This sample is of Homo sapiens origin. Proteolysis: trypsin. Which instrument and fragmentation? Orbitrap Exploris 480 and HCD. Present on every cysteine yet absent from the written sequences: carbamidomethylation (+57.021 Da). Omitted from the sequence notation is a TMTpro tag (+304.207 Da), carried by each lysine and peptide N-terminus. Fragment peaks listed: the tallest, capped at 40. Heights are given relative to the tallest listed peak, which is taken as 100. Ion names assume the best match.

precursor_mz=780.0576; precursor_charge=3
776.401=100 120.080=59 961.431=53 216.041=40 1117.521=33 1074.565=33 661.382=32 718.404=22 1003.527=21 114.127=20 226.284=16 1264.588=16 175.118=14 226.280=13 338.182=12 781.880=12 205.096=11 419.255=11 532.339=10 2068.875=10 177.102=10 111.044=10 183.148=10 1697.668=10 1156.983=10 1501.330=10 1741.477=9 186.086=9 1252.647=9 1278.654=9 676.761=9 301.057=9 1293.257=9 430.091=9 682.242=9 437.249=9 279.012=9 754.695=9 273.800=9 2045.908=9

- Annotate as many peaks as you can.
  y1 +R	175.118
y2 +Y	338.182
y3 +V	437.249
y6 +PNQ	776.401
y8 +NL	1003.527
y9 +A	1074.565
y11 +GF	1278.654
b1 +N	419.255
b2 +L	532.339
b3 +E	661.382
b4 +G	718.404
b5 +Y[+79.9663]	961.431
b7 +VG	1117.521
b8 +F	1264.588
int GF-CO	177.102
int AN	186.086
int GF	205.096
int GY[+79.9663]	301.057
immonium F	120.080
immonium Y(ph)	216.041

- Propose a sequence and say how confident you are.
  NLEGY[+79.9663]VGFANLPNQVYR (0.99)

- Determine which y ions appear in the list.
  y1, y2, y3, y6, y8, y9 and y11.

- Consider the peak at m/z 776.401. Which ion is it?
  The signal at m/z 776.401 is annotated y6: the last 6 residues (PNQVYR), charge 1+.

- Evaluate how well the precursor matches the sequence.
  The error is +1.3 ppm, given a calculated m/z of 780.0566.

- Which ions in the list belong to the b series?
  b1, b2, b3, b4, b5, b7 and b8.